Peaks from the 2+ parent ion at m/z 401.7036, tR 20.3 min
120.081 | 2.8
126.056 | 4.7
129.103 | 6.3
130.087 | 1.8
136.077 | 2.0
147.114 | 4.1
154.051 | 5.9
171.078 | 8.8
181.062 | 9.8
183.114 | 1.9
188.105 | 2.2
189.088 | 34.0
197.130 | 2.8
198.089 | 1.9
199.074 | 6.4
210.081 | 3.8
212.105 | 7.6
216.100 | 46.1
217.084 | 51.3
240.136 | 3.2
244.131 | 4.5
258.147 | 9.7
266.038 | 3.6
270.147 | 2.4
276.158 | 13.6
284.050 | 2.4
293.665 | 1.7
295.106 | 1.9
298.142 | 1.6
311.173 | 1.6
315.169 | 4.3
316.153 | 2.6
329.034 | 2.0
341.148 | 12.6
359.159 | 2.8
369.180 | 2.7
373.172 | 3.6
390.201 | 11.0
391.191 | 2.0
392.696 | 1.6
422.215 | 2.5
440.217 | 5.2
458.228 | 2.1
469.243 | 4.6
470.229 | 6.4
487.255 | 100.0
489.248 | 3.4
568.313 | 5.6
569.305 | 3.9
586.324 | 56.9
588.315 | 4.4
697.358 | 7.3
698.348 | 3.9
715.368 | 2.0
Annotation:
147.114 y1 +K
276.158 y2 +E
390.201 y3 +N
487.255 y4 +P
244.131 y4 2+
586.324 y5 +V
293.665 y5 2+
715.368 y6 +Q[Deamidated]
217.084 b2 +SQ[Deamidated]
316.153 b3 +V
129.103 y1-H2O
130.087 y1-NH3
258.147 y2-H2O
373.172 y3-NH3
469.243 y4-H2O
470.229 y4-NH3
568.313 y5-H2O
697.358 y6-H2O
199.074 b2-H2O
298.142 b3-H2O
189.088 a2
392.696 precursor-H2O 2+
197.130 int VP
212.105 int PN
311.173 int VPN
341.148 int PNE
440.217 int Q[Deamidated]VPN
Rank 1: SQ[Deamidated]VPNEK - 99%
Modified residues: deamidation on Q2
Elemental formula: C33H55N9O14
Monoisotopic mass: 801.3868 Da
Error: +7.2 ppm
Matched intensity: 73%
Protein match: ADP-ribose pyrophosphatase, mitochondrial (NUDT9, Q9BW91)
Position in protein: 78-84
Precursor neutral mass: 801.393 Da
Order taken from the database: none

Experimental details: Organism(s): Homo sapiens. The enzyme used for digestion was trypsin. Peptide fragmentation: HCD.